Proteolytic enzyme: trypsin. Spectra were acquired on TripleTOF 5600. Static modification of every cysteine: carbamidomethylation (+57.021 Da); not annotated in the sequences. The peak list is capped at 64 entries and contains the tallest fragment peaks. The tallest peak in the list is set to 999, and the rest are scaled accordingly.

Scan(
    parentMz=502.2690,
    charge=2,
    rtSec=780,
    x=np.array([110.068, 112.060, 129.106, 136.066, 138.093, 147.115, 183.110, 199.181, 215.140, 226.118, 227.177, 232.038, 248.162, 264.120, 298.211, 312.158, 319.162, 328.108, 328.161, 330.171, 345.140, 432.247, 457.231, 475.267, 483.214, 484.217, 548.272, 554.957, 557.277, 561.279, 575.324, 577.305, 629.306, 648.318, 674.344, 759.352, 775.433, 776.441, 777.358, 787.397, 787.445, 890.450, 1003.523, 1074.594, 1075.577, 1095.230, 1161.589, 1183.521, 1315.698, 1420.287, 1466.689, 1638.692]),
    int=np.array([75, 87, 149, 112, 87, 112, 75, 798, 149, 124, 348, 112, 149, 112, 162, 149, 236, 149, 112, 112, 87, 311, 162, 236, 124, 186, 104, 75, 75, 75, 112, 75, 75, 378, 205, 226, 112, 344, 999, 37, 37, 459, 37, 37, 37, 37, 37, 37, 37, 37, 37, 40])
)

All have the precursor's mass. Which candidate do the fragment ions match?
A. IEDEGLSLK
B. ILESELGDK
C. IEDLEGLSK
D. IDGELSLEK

B; ILESELGDK. Number of matched b and y ions: 2 for A, 8 for B, 2 for C and 3 for D.

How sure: confident, 99%
Fragment ions:
y1: 147.115
y3: 319.162
y4: 432.247
y5: 561.279
y6: 648.318
y7: 777.358
y8: 890.450
b2: 227.177
y7-H2O: 759.352
a2: 199.181